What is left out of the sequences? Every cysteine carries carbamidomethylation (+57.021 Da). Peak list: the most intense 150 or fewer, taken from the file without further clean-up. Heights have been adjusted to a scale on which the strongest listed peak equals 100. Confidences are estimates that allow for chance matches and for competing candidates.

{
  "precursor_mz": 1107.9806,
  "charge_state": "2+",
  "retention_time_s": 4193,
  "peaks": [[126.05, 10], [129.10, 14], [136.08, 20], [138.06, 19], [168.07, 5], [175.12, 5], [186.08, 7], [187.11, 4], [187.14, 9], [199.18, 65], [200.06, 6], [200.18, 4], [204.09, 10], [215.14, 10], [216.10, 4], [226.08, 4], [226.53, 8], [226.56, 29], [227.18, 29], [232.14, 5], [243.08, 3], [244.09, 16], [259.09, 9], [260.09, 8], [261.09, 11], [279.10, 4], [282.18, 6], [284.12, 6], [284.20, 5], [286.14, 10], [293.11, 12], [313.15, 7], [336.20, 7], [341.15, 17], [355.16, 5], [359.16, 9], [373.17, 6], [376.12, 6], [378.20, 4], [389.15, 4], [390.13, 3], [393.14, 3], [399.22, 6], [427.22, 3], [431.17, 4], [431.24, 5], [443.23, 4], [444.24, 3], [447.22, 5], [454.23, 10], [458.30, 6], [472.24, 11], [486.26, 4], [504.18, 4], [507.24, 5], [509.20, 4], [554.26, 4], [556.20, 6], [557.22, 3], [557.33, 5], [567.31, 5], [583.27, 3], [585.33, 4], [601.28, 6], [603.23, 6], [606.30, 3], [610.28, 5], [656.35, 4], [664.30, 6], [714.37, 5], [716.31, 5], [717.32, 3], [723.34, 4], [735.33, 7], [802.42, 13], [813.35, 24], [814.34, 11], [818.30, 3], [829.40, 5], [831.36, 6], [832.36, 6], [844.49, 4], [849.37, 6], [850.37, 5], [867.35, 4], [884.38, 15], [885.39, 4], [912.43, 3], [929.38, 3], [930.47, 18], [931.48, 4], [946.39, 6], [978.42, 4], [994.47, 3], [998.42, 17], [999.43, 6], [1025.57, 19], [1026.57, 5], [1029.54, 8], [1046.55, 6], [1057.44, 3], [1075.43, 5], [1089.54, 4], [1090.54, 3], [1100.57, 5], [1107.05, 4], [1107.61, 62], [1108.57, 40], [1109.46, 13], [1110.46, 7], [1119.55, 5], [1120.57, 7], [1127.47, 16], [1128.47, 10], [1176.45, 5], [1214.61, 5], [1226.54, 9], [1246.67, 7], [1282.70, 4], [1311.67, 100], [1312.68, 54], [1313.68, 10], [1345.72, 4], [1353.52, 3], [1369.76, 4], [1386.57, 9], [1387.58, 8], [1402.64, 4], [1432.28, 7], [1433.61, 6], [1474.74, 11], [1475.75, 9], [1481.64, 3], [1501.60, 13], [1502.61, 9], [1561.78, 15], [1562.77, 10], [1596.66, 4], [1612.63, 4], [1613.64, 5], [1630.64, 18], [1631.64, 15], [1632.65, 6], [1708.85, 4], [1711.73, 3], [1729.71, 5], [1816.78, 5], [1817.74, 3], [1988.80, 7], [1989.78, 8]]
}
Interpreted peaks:
279.10  y2 +EM
393.14  y3 +N
556.20  y4 +Y
813.35  y6 +KE
884.38  y7 +A
998.42  y8 +N
1127.47  y9 +E
1226.54  y10 +V
1386.57  y11 +C
1501.60  y12 +D
1630.64  y13 +E
1729.71  y14 +V
1988.80  y17 +GDS
227.18  b2 +II
284.20  b3 +G
399.22  b4 +D
486.26  b5 +S
585.33  b6 +V
714.37  b7 +E
829.40  b8 +D
261.09  y2-H2O
376.12  y3-NH3
867.35  y7-NH3
1612.63  y13-H2O
567.31  b6-H2O
199.18  a2
557.33  a6
260.09  internal GDS
286.14  internal IGD
359.16  internal GDSV
373.17  internal IGDS
443.23  internal ENAK
504.18  internal VEDC
136.08  imm Y
200.18  a2+i
814.34  y6+i
885.39  y7+i
999.43  y8+i
1128.47  y9+i
1387.58  y11+i
1502.61  y12+i
1613.64  y13-H2O+i
1631.64  y13+i
1632.65  y13+2i
Rank 1: IIGDSVEDCVENAKEYNEM (0.99)
Modifications: only the fixed ones
Elemental formula: C91H143N23O37S2
Monoisotopic mass: 2213.9457 Da
Mass error: +0.4 ppm
Matched intensity: 32%
From protein: Uncharacterized protein (Ferpe_0593, H9UB30)
Protein positions: 78-96
Neutral mass: 2213.947 Da
Termini: one end was not made by the enzyme

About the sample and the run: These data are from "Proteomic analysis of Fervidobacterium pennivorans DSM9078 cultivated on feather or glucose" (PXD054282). The material is from Fervidobacterium pennivorans DSM 9078. Proteins were extracted by bead-beating, briefly run into SDS-PAGE as a single band, alkylated and digested with trypsin. Peptides were analysed on an Orbitrap Exploris 480 in data-dependent mode and quantified by spectral counting. Sample conditions: strain: DSM 9078; genome: CP003260. Protein cleavage by trypsin. Acquisition was done on Orbitrap Exploris 480.